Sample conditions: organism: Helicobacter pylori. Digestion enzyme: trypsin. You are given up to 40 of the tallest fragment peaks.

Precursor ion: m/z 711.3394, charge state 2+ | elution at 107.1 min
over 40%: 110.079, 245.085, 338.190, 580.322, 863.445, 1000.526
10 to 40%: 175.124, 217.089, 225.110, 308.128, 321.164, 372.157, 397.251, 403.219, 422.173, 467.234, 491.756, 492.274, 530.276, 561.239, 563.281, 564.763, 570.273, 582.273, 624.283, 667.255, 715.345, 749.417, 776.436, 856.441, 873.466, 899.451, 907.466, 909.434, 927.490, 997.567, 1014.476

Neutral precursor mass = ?
Using (m/z − 1.00728) × 2, the mass is 1420.664 Da.

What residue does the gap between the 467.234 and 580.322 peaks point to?
Subtraction gives 113.088, which matches the residue mass of leucine or isoleucine (L/I) (113.084).

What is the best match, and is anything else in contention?
DEIHSM[Oxidation]IIEYR
Confidence: confident
Not ruled out: none in contention

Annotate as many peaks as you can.
y2 338.190, b2 245.085, y4 580.322, y2-NH3 321.164, y1 175.124, a2 217.089, y3 467.234, b5 582.273, b10^2 624.283, y4-NH3 563.281, y7 927.490

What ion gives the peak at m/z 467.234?
At m/z 467.234: y3, corresponding to the last 3 residues (EYR), charge 1+.